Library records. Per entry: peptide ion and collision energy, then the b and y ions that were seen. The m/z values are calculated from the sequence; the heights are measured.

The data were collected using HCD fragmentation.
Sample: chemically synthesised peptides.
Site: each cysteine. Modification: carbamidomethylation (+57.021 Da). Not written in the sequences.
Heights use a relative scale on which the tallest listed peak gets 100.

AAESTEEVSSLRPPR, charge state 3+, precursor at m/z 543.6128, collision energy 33
- 143.081 | 33 [b2],
- 175.119 | 9 [y1],
- 263.166 | 1 [y4 2+],
- 272.124 | 7 [b3],
- 272.172 | 1 [y2],
- 319.708 | 1 [y5 2+],
- 359.156 | 2 [b4],
- 363.224 | 3 [y6 2+],
- 369.224 | 12 [y3],
- 406.741 | 12 [y7 2+],
- 456.275 | 21 [y8 2+],
- 520.796 | 34 [y9 2+],
- 525.326 | 1 [y4],
- 585.317 | 35 [y10 2+],
- 635.841 | 42 [y11 2+],
- 679.357 | 100 [y12 2+],
- 743.878 | 75 [y13 2+],
- 779.397 | 14 [y14 2+],
- 812.474 | 3 [y7],
- 904.389 | 1 [b9],
- 911.542 | 2 [y8],
- 1040.585 | 1 [y9]

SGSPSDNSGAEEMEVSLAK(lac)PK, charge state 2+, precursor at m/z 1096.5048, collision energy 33
- 145.061 | 7 [b2],
- 147.113 | 19 [y1],
- 244.166 | 100 [y2],
- 444.282 | 46 [y3],
- 515.319 | 16 [y4],
- 628.403 | 11 [y5],
- 715.435 | 34 [y6],
- 814.503 | 15 [y7],
- 943.546 | 18 [y8],
- 980.962 | 14 [y18 2+],
- 1203.629 | 17 [y10],
- 1332.672 | 28 [y11],
- 1460.730 | 31 [y13]

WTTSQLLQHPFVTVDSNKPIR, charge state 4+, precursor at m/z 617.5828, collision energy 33
- 175.119 | 24 [y1],
- 193.132 | 3 [y3 2+],
- 257.179 | 2 [y4 2+],
- 288.134 | 22 [b2],
- 288.203 | 6 [y2],
- 314.200 | 3 [y5 2+],
- 357.716 | 29 [y6 2+],
- 385.256 | 74 [y3],
- 415.230 | 16 [y7 2+],
- 458.258 | 13 [y12 3+],
- 464.764 | 9 [y8 2+],
- 476.214 | 6 [b4],
- 503.944 | 10 [y13 3+],
- 513.351 | 20 [y4],
- 515.288 | 18 [y9 2+],
- 546.630 | 3 [y14 3+],
- 564.822 | 14 [y10 2+],
- 584.325 | 15 [y15 3+],
- 622.019 | 16 [y16 3+],
- 627.394 | 12 [y5],
- 638.356 | 17 [y11 2+],
- 664.706 | 5 [y17 3+],
- 686.883 | 100 [y12 2+],
- 693.716 | 16 [y18 3+],
- 714.426 | 42 [y6],
- 727.399 | 18 [y19 3+],
- 755.412 | 46 [y13 2+],
- 761.081 | 3 [y20 3+],
- 819.442 | 19 [y14 2+],
- 819.936 | 15 [b14 2+],
- 829.453 | 69 [y7],
- 830.441 | 31 [b7],
- 875.984 | 42 [y15 2+],
- 928.521 | 31 [y8],
- 932.526 | 45 [y16 2+],
- 996.555 | 7 [y17 2+],
- 1029.569 | 64 [y9],
- 1040.071 | 26 [y18 2+],
- 1095.558 | 2 [b9],
- 1128.637 | 24 [y10],
- 1275.706 | 17 [y11],
- 1372.758 | 75 [y12],
- 1509.817 | 6 [y13]

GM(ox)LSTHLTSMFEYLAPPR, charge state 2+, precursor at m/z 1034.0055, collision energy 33
- 175.119 | 28 [y1],
- 205.064 | 21 [b2],
- 272.172 | 9 [y2],
- 369.224 | 60 [y3],
- 440.262 | 18 [y4],
- 553.346 | 9 [y5],
- 643.287 | 12 [b6],
- 716.409 | 16 [y6],
- 756.371 | 16 [b7],
- 781.395 | 7 [y13 2+],
- 845.452 | 11 [y7],
- 992.520 | 17 [y8],
- 1123.560 | 18 [y9],
- 1210.593 | 56 [y10],
- 1311.640 | 100 [y11],
- 1424.724 | 80 [y12],
- 1561.783 | 24 [y13],
- 1662.831 | 10 [y14],
- 1749.863 | 12 [y15]

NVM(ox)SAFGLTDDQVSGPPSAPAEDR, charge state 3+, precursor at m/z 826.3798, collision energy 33
- 175.119 | 32 [y1],
- 214.119 | 11 [b2],
- 290.146 | 16 [y2],
- 294.143 | 7 [y5 2+],
- 361.154 | 15 [b3],
- 421.704 | 18 [y8 2+],
- 448.186 | 4 [b4],
- 470.230 | 62 [y9 2+],
- 490.226 | 4 [y4],
- 587.278 | 52 [y5],
- 658.315 | 17 [y6],
- 666.292 | 10 [b6],
- 723.313 | 8 [b7],
- 745.348 | 18 [y7],
- 836.397 | 9 [b8],
- 842.400 | 58 [y8],
- 937.445 | 4 [b9],
- 939.453 | 60 [y9],
- 996.474 | 51 [y10],
- 1083.506 | 100 [y11],
- 1182.575 | 16 [y12],
- 1295.557 | 4 [b12]

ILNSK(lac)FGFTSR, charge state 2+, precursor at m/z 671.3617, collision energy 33
- 175.119 | 25 [y1],
- 227.175 | 28 [b2],
- 262.151 | 4 [y2],
- 341.218 | 11 [b3],
- 363.199 | 11 [y3],
- 428.250 | 7 [b4],
- 457.740 | 4 [y7 2+],
- 510.267 | 6 [y4],
- 567.289 | 47 [y5],
- 714.357 | 92 [y6],
- 914.473 | 33 [y7],
- 1001.505 | 51 [y8],
- 1115.548 | 100 [y9],
- 1228.632 | 17 [y10]

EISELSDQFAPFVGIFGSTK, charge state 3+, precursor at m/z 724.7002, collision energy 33
- 147.113 | 100 [y1],
- 243.134 | 29 [b2],
- 539.282 | 27 [y5],
- 709.388 | 36 [y7],
- 800.904 | 11 [y15 2+],
- 808.456 | 17 [y8],
- 955.525 | 13 [y9],
- 1052.578 | 64 [y10],
- 1123.615 | 11 [y11]